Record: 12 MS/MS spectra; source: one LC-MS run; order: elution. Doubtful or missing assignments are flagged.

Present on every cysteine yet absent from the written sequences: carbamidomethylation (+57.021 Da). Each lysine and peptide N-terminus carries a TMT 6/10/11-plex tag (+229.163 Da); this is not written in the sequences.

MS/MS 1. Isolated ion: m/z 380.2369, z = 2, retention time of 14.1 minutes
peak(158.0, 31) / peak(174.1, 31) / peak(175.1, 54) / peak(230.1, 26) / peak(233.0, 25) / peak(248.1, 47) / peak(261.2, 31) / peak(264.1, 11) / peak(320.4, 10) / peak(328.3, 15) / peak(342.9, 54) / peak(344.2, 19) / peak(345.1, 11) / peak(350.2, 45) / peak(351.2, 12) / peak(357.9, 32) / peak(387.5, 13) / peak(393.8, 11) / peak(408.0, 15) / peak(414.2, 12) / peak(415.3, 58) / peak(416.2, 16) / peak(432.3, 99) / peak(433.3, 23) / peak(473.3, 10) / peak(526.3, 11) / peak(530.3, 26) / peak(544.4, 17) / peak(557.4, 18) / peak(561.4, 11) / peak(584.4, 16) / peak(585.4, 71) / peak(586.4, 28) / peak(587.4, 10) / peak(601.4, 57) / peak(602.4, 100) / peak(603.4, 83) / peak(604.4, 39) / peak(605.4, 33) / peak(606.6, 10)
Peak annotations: no ion series assigned
Call: not identified

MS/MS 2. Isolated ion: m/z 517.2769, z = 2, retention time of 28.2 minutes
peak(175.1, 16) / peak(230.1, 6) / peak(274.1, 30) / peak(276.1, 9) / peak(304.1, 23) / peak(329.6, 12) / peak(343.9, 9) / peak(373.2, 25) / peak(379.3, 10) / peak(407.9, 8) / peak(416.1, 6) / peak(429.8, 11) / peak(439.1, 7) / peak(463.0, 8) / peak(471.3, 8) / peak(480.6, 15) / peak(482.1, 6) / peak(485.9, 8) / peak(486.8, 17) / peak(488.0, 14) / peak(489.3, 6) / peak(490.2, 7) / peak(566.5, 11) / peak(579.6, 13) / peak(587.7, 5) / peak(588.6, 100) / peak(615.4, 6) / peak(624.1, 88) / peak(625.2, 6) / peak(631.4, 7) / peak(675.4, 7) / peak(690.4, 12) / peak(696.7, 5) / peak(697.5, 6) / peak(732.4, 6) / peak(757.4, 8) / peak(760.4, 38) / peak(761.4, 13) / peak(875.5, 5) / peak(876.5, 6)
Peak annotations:
| m/z | ion |
|---|---|
| 175.1 | y1 +R |
| 274.1 | y2 +V |
| 588.6 | y6 |
| 675.4 | y7 +S |
| 631.4 | b5 |
| 760.4 | b6 +E |
| 732.4 | a6 |
| 761.4 | b6 13C |
Call: ESAGGEVR
Match confidence: 65%

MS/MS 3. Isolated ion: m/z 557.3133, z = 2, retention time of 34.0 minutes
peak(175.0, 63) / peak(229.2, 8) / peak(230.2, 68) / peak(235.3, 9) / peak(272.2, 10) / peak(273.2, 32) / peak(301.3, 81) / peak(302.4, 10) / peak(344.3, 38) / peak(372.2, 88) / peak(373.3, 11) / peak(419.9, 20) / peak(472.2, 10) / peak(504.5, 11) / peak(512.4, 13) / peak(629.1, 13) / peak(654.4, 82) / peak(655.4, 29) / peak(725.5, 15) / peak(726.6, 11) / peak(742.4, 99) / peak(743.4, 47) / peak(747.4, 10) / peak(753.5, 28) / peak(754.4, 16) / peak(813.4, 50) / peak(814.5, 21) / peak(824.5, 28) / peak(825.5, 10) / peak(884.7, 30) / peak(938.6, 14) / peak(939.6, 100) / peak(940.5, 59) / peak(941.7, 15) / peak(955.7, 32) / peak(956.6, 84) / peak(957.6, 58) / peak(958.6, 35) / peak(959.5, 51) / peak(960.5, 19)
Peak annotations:
| m/z | ion |
|---|---|
| 175.0 | y1 +R |
| 742.4 | y7 |
| 813.4 | y8 +A |
| 301.3 | b1 +A |
| 372.2 | b2 +A |
| 654.4 | b5 +PAN |
| 753.5 | b6 +V |
| 824.5 | b7 +A |
| 939.6 | b8 +D |
| 272.2 | y2-H2O |
| 273.2 | a1 |
| 344.3 | a2 |
| 512.4 | a4 |
| 725.5 | a6 or y7-NH3 |
| 373.3 | b2 13C |
| 655.4 | b5 13C |
| 743.4 | y7 13C |
| 754.4 | b6 13C |
| 814.5 | y8 13C |
| 825.5 | b7 13C |
| 940.5 | b8 13C |
Call: AAPANVADR
Match confidence: 90%
Molecular formula: C44[13C]4H81N14[15N]O15
Calculated monoisotopic mass: 1112.6141 Da
Protein match: Pyrophosphate--fructose 6-phosphate 1-phosphotransferase (PECAL_6P13410, A0A8J2T286)
Species: Pelagomonas calceolata

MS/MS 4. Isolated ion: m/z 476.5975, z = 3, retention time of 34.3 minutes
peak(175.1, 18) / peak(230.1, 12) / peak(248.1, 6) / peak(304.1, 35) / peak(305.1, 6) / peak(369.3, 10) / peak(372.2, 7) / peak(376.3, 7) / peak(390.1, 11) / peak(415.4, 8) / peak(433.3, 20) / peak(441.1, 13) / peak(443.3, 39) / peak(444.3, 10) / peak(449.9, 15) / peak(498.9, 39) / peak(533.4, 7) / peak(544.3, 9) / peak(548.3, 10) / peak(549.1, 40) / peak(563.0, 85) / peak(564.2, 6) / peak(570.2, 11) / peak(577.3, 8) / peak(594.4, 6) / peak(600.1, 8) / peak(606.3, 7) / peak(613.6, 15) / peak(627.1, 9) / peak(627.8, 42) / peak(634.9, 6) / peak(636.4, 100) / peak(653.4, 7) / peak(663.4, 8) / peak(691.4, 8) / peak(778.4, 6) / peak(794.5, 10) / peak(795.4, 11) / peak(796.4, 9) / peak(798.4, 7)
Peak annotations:
| m/z | ion |
|---|---|
| 175.1 | y1 +R |
| 304.1 | y2 +E |
| 433.3 | y3 +E |
| 548.3 | y4 +D |
| 372.2 | b2 +AA |
| 443.3 | b3 +A |
| 653.4 | b5 +PL |
| 441.1 | b7++ +AR |
| 563.0 | b9++ +DE |
| 627.8 | b10++ +E |
| 415.4 | a3 |
| 444.3 | b3 13C |
Call: AAAPLARDEER
Match confidence: 99%
Molecular formula: C57[13C]4H103N18[15N]O20
Calculated monoisotopic mass: 1426.7731 Da
Protein match: Palmitoyltransferase (PCAL00307_LOCUS5648, A0A7S4E561)
Species: Pelagomonas calceolata

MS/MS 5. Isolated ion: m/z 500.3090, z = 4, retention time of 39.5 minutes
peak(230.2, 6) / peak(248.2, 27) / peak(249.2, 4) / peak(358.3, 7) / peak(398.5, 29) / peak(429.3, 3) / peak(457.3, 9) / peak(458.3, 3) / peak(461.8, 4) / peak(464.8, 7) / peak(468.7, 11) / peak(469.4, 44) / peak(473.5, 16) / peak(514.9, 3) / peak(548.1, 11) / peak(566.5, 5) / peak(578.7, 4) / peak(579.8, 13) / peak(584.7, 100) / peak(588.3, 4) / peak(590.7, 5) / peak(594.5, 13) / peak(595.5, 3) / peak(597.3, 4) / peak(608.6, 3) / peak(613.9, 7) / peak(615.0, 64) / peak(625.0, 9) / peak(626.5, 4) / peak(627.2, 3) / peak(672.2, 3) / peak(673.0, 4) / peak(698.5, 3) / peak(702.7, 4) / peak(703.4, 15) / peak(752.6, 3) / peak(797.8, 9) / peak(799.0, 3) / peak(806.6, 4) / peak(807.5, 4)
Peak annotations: no ion series assigned
Call: no confident match

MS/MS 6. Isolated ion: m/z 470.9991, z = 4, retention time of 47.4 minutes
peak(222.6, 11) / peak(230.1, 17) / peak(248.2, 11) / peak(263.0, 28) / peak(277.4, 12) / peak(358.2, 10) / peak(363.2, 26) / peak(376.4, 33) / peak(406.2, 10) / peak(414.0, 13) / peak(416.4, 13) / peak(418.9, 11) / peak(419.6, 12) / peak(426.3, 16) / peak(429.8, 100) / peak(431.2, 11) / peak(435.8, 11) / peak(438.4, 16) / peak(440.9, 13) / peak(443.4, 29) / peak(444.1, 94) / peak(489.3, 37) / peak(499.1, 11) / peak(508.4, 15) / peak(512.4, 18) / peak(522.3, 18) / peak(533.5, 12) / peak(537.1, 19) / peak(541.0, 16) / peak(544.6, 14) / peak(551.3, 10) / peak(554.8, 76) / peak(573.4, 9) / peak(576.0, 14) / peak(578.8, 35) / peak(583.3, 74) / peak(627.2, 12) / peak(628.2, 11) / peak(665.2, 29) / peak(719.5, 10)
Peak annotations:
| m/z | ion |
|---|---|
| 444.1 | y3 +LRR |
| 429.8 | y7++ |
| 522.3 | y9++ +AN |
| 578.8 | y10++ +L |
| 665.2 | y12++ +GD |
| 489.3 | y13+++ +H |
| 416.4 | b2 +EG |
| 277.4 | b3++ +H |
| 363.2 | b5++ +GD |
| 512.4 | b8++ +LAN |
| 541.0 | b9++ +G |
| 719.5 | b12++ +LED |
| 426.3 | y3-H2O |
Call: EGHGDLANGLEDLRR
Match confidence: 95%
Molecular formula: C75[13C]4H130N25[15N]O27
Calculated monoisotopic mass: 1879.9703 Da
Protein match: Dynamin N-terminal domain-containing protein (PCAL00307_LOCUS15120, A0A7S4A084)
Species: Pelagomonas calceolata

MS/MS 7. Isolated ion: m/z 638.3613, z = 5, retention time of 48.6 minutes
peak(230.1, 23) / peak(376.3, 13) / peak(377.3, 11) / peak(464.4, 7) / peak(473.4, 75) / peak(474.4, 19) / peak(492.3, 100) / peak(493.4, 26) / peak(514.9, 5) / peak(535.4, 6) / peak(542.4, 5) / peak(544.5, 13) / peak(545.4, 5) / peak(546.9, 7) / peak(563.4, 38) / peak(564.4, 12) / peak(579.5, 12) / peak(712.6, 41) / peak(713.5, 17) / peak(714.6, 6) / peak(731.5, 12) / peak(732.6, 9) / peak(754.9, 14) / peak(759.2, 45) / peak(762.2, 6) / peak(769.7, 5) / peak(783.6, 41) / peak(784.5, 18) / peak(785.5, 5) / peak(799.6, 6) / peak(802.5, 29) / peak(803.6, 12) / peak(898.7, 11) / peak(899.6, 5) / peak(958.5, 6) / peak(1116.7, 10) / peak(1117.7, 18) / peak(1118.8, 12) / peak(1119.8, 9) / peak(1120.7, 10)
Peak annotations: no ion series assigned
Call: unidentified

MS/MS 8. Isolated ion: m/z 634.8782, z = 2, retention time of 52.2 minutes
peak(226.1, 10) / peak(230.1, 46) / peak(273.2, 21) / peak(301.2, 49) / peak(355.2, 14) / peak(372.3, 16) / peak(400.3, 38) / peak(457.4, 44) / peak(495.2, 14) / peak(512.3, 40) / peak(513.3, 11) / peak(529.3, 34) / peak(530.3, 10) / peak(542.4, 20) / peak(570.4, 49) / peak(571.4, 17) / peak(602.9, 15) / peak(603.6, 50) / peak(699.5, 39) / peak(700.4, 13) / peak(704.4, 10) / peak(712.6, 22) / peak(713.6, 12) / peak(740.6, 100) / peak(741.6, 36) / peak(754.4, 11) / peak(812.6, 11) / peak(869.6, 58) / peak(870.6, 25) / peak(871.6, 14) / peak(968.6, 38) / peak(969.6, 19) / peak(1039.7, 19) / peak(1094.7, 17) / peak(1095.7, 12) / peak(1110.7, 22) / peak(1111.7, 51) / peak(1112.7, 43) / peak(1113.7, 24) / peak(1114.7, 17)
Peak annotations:
| m/z | ion |
|---|---|
| 529.3 | y4 |
| 699.5 | y6 +GL |
| 812.6 | y7 +L |
| 869.6 | y8 +G |
| 968.6 | y9 +V |
| 301.2 | b1 +A |
| 400.3 | b2 +V |
| 457.4 | b3 +G |
| 570.4 | b4 +L |
| 740.6 | b6 +GL |
| 1094.7 | b9 +PQE |
| 512.3 | y4-NH3 |
| 273.2 | a1 |
| 372.3 | a2 |
| 542.4 | a4 |
| 712.6 | a6 |
| 513.3 | y4-NH3 13C |
| 530.3 | y4 13C |
| 571.4 | b4 13C |
| 700.4 | y6 13C |
| 741.6 | b6 13C |
| 870.6 | y8 13C |
| 969.6 | y9 13C |
| 1095.7 | b9 13C |
Call: AVGLGLPQER
Match confidence: 90%
Molecular formula: C53[13C]4H98N15[15N]O16
Calculated monoisotopic mass: 1267.7451 Da
Protein match: Sulfatase N-terminal domain-containing protein (PCAL00307_LOCUS10466, A0A7S3ZVJ1)
Species: Pelagomonas calceolata

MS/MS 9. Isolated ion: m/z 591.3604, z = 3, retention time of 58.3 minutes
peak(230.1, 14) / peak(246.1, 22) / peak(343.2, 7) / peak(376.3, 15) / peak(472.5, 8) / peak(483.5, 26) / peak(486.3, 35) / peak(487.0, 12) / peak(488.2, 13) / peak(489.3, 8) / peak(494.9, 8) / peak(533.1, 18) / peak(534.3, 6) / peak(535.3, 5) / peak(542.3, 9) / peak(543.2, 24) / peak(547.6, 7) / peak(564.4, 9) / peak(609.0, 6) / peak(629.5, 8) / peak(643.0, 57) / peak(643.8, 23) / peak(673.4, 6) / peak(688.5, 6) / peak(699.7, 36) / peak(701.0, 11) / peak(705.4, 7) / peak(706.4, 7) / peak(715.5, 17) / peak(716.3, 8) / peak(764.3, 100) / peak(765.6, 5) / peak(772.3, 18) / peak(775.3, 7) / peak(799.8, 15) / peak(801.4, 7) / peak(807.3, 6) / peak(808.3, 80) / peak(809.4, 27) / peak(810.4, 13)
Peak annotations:
| m/z | ion |
|---|---|
| 246.1 | y2 +AR |
| 488.2 | y4 +LE |
| 688.5 | y6 +AE |
| 801.4 | y7 +I |
| 715.5 | y11++ |
| 343.2 | b1 +I |
| 486.3 | b5++ |
| 543.2 | b6++ +I |
| 643.0 | b8++ +AE |
| 699.7 | b9++ +L |
| 764.3 | b10++ +E |
| 799.8 | b11++ +A |
| 706.4 | y11-H2O++ |
Call: IAKAEIAELEAR
Match confidence: 90%
Molecular formula: C73[13C]8H140N18[15N]2O23
Calculated monoisotopic mass: 1771.0609 Da

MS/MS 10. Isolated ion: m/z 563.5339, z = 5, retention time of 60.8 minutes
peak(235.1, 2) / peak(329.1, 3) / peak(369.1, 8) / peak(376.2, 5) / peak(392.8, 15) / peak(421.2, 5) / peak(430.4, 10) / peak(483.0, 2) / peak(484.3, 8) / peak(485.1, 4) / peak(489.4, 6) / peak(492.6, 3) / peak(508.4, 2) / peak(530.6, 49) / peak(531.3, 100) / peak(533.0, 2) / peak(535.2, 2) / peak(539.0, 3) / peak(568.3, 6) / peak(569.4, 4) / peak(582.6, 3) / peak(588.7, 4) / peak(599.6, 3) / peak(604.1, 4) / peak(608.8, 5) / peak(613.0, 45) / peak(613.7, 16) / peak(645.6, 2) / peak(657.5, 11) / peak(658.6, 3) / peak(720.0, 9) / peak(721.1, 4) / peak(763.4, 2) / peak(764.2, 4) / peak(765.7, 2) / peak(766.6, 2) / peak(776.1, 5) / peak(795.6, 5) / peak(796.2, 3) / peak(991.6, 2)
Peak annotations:
| m/z | ion |
|---|---|
| 376.2 | y1 +K |
| 489.4 | y2 +L |
| 657.5 | y4 +PA |
| 613.0 | y9++ |
| 763.4 | y11++ +WD |
| 484.3 | b5++ |
| 795.6 | b10++ |
| 530.6 | b10+++ |
| 720.0 | b15+++ |
| 766.6 | b3-NH3 |
Call: VKPIAHAIWDPHFGEPALK
Match confidence: 90%
Molecular formula: C126[13C]12H212N29[15N]3O30
Calculated monoisotopic mass: 2812.6361 Da
Protein match: photosystem I (PCAL00307_LOCUS11630, A0A7S3ZWY2)
Species: Pelagomonas calceolata

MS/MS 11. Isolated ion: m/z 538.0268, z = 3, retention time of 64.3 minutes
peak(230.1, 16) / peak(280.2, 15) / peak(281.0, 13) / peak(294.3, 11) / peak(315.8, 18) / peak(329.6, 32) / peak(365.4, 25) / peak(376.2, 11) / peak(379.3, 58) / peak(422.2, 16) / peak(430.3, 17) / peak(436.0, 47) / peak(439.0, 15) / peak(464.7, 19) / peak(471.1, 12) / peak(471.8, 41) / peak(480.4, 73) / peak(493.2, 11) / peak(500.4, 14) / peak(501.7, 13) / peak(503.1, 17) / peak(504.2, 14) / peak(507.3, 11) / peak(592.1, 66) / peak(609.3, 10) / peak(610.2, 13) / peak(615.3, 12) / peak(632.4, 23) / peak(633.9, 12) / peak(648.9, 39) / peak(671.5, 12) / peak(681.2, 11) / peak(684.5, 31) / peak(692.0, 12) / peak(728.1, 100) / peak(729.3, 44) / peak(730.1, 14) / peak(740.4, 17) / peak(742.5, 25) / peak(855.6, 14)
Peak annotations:
| m/z | ion |
|---|---|
| 430.3 | y4 |
| 671.5 | y6 +QL |
| 742.5 | y7 +A |
| 855.6 | y8 +L |
| 294.3 | b1++ +K |
| 329.6 | b2++ +A |
| 379.3 | b3++ +V |
| 436.0 | b4++ +L |
| 471.8 | b5++ +A |
| 592.1 | b7++ +QL |
| 648.9 | b8++ +L |
Call: KAVLAQLLAAR
Match confidence: 95%
Molecular formula: C68[13C]8H136N18[15N]2O17
Calculated monoisotopic mass: 1611.0601 Da
Protein match: CS domain-containing protein (PECAL_4P22360, A0A8J2SKZ5)
Species: Pelagomonas calceolata

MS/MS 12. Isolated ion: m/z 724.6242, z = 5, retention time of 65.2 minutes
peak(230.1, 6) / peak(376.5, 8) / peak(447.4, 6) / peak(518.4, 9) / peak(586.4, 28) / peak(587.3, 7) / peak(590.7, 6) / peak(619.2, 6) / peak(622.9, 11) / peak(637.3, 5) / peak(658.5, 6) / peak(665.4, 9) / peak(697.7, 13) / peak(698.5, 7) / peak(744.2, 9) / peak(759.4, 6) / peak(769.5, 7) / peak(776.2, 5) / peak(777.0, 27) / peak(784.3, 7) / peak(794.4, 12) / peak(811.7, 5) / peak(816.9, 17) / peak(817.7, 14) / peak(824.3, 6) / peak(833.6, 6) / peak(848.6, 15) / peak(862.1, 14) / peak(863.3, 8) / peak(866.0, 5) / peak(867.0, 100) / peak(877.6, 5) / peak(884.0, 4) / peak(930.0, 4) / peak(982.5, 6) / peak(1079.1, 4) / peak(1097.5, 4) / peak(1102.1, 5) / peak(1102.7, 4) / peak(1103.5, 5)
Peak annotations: no ion series assigned
Call: unidentified

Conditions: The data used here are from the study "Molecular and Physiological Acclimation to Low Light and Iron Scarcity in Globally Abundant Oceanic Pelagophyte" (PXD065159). Species of origin: Pelagomonas calceolata. Experimental condition: strain: CCMP1756; material: cells; medium: Aquil synthetic seawater; mixed conditions: iron replete, deplete and resupply at high and low light, day and night, plus pooled reference; fraction: 10. For digestion, trypsin was used. Spectra were recorded on LTQ Orbitrap Velos using CID fragmentation. Fragment m/z values are accurate only to about 0.5.